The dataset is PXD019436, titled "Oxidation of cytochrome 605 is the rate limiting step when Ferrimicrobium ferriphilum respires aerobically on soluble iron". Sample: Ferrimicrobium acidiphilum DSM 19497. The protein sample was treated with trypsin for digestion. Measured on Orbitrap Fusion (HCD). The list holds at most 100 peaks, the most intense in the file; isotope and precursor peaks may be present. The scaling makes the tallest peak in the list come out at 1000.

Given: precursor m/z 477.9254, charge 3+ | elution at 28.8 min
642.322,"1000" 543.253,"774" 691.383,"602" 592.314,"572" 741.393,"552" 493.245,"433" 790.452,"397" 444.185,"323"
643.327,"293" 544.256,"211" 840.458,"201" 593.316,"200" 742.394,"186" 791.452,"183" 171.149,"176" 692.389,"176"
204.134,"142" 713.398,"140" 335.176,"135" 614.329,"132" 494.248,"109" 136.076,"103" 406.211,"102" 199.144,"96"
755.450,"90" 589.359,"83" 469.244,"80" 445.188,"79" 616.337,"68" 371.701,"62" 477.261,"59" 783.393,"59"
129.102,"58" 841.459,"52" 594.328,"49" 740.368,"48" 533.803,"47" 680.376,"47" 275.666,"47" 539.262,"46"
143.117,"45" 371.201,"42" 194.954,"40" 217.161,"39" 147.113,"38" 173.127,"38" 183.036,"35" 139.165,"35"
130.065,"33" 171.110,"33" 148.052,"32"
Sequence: RGDDVVVVVSAMGK
ID confidence: 0.99
Runners-up: -
Chemical formula: C60H106N18O20S; Calculated monoisotopic mass: 1430.7551 Da; Explained intensity: 86%; Backbone bonds with an ion: 10 of 13; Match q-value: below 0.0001; Order not shown by the fragments: R1-D4
Marked peaks: 147.11: y1 +K; 204.13: y2 +G; 335.18: y3 +M; 406.21: y4 +A; 493.25: y5 +S; 592.31: y6 +V; 691.38: y7 +V; 790.45: y8 +V; 444.19: b4; 543.25: b5 +V; 642.32: b6 +V; 741.39: b7 +V; 371.20: b7^2; 840.46: b8 +V; 129.10: y1-18; 614.33: a6; 713.40: a7; 171.15: VV-28 internal; 199.14: VV internal; 445.19: b4 iso1; 494.25: y5 iso1; 544.26: b5 iso1; 593.32: y6 iso1; 643.33: b6 iso1; 692.39: y7 iso1; 742.39: b7 iso1; 791.45: y8 iso1; 841.46: b8 iso1